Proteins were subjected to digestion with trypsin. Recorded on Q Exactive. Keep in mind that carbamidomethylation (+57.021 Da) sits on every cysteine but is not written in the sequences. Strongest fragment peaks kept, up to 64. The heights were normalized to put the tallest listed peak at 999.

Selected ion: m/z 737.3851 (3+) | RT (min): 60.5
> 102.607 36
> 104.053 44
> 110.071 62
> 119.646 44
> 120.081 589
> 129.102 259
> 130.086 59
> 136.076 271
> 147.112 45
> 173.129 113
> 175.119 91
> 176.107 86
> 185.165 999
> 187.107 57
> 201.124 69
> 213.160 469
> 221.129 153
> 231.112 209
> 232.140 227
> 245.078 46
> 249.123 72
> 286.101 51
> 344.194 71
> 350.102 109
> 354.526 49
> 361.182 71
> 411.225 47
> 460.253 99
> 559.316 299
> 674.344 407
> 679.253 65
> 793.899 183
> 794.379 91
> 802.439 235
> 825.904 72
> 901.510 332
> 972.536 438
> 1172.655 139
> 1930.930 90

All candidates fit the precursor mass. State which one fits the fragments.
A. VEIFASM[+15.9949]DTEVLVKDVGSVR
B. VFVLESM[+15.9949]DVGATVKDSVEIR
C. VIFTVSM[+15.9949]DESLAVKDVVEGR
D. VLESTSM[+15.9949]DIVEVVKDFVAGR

C.

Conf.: very strong, 99%
What each peak is:
185.165,a2
120.081,immonium F
213.160,b2
972.536,y9
674.344,y6
901.510,y8
559.316,y5
802.439,y7
232.140,y2
231.112,internal FT-H2O
793.899,y15-CH4SO^2
221.129,internal FT-CO
1172.655,y11
173.129,internal TV-CO
350.102,internal SM[+15.9949]D
460.253,y4
175.119,y1
249.123,internal FT
825.904,y15^2
361.182,y3
201.124,internal TV
187.107,internal VS
245.078,internal DE
104.053,immonium M